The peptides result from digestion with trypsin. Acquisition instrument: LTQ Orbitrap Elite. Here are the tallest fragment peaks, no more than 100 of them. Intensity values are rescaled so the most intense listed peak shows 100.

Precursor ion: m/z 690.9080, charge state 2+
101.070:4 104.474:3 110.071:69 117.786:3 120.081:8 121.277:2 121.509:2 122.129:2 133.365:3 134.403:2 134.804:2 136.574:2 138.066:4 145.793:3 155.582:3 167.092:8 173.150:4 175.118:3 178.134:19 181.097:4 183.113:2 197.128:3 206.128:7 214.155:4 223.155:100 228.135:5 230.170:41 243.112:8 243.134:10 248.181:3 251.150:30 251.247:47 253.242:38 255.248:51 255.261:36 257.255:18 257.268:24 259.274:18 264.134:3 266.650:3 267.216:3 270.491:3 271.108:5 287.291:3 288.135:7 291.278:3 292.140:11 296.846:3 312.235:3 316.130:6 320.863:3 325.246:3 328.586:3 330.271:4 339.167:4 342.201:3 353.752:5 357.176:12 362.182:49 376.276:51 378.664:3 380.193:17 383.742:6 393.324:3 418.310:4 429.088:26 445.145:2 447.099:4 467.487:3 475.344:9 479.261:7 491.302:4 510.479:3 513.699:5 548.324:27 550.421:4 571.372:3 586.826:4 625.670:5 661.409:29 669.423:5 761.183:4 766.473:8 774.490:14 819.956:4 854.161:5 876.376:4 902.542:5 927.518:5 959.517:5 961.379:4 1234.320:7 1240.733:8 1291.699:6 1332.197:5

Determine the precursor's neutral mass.
In daltons, 1379.801, from (m/z − 1.00728) × 2.

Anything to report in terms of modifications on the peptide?
Modified: yes (a TMT 6/10/11-plex tag on K10).

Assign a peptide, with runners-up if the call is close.
1. HIEVQILGDK(tmt)	99%

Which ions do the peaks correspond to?
223.155 a2 | 110.071 imm. H | 376.276 y1 | 362.182 b3-H2O | 230.170 tag ion | 251.150 b2 | 661.409 y4 | 548.324 y3 | 380.193 b3 | 774.490 y5 | 357.176 EVQ internal | 479.261 b4 | 491.302 y2 | 339.167 EVQ-H2O internal | 101.070 imm. Q | 342.201 IEV internal

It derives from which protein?
Pyruvate carboxylase (A0A3Q2FYH2), residues 245 to 254; it is shared, with other genes numbering 1.

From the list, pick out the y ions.
y1, y2, y3, y4 and y5.

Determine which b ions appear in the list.
b2, b3 and b4.

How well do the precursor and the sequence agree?
m/z calculated: 690.9061. Resulting error: +2.8 ppm.